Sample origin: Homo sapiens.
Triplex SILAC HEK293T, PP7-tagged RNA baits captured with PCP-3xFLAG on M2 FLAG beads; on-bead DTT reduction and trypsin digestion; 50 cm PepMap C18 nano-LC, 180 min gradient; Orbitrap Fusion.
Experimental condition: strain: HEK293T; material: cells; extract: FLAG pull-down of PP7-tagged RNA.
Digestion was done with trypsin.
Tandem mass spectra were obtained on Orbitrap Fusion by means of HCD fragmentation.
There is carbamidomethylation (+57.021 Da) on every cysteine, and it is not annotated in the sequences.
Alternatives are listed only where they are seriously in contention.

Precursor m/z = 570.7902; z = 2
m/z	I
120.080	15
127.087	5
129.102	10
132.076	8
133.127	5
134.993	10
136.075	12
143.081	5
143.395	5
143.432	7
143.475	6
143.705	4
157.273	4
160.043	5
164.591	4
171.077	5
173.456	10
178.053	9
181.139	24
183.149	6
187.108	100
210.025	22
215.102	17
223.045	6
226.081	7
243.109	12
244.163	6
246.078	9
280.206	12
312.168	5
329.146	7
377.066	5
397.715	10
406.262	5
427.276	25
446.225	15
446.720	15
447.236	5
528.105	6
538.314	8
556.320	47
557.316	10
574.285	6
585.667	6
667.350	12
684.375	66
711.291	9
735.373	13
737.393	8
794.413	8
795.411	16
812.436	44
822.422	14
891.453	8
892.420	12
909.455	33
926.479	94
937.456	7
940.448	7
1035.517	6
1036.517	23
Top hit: DVNQQEFVR(+6.02) (0.99)
Mods: a heavy SILAC label on R9 | Formula: C42[13C]6H75N15O17 | Theoretical neutral mass: 1139.5667 Da | Bond coverage: 7 of 8 | Measured neutral mass: 1139.566 Da
Interpreted peaks:
120.08: imm(F)
181.14: y1
187.11: a2
215.10: b2
243.11: internal NQ
280.21: y2
329.15: b3
397.72: y6-18^2
427.28: y3
556.32: y4
667.35: y5-17
684.38: y5
795.41: y6-17
812.44: y6
909.46: y7-17
926.48: y7